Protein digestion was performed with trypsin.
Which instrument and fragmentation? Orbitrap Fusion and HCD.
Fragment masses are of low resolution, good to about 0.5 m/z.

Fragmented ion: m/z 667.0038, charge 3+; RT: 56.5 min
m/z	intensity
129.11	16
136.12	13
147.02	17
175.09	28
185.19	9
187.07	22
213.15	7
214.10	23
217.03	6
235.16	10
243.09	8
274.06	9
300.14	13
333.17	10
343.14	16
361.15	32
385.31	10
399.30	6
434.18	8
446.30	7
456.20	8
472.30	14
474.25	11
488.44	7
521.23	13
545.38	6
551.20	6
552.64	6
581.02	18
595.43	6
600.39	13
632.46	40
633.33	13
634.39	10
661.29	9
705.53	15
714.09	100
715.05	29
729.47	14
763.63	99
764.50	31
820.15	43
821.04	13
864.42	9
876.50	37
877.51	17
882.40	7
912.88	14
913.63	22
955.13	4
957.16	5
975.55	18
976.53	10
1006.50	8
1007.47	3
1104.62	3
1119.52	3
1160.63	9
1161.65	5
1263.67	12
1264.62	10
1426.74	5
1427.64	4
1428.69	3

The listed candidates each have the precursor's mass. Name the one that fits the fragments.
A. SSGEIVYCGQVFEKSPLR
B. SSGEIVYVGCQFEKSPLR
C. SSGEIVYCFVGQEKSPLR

Result: A, SSGEIVYCGQVFEKSPLR. Matched b and y fragment ions: 21 for A, 16 for B and 17 for C.

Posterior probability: 0.99
Peak identities:
ion	m/z
imm Y	136.12
a2	147.02
y1 or b2	175.09
b3-H2O	214.10
a4	333.17
b4-H2O	343.14
b4	361.15
y3	385.31
a5	446.30
b5-H2O	456.20
y4	472.30
b5	474.25
y8++	488.44
a6	545.38
y9++	552.64
y10++	581.02
y5	600.39
y11++	632.46
parent-H2O+++	661.29
y12++	714.09
y6	729.47
y13++	763.63
y14++	820.15
y7	876.50
y7 iso1	877.51
b17++ or y16++	912.88
y8	975.55
y8 iso1	976.53
b10-H2O	1006.50
y10	1160.63
y10 iso1	1161.65
y11	1263.67
y11 iso1	1264.62
y12	1426.74
y12 iso1	1427.64